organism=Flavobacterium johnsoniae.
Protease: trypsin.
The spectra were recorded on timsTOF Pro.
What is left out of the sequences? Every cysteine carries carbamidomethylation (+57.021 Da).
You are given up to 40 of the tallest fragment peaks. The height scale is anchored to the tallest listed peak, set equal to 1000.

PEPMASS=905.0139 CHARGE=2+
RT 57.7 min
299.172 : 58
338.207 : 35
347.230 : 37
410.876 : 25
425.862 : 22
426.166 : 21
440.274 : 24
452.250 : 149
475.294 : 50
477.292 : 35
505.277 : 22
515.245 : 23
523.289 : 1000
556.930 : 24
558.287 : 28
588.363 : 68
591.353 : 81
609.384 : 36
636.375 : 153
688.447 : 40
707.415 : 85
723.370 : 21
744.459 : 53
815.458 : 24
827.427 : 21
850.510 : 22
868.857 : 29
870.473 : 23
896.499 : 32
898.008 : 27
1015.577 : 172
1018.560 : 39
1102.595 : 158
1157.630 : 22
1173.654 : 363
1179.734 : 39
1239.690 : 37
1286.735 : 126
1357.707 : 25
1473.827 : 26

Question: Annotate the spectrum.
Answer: 347.230 (y3 +SIK), 475.294 (y4 +Q), 588.363 (y5 +I), 744.459 (y7 +GV), 1015.577 (y10 +GDV), 1102.595 (y11 +S), 1173.654 (y12 +A), 1286.735 (y13 +I), 338.207 (b3 +[Gln->pyro-Glu]-QII), 452.250 (b4 +N), 523.289 (b5 +A), 636.375 (b6 +I), 707.415 (b7 +A), 505.277 (b5-H2O), 896.499 (precursor-NH3++), 299.172 (int(INA))

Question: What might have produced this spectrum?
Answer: [Gln->pyro-Glu]-QIINAIASGDVGVIQSIK
Reliability: 99%

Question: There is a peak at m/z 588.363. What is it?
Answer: m/z 588.363 is labelled y5, which refers to the last 5 residues (IQSIK), charge 1+.

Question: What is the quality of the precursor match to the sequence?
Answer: Calculation gives m/z 905.0095, hence an error of +4.9 ppm.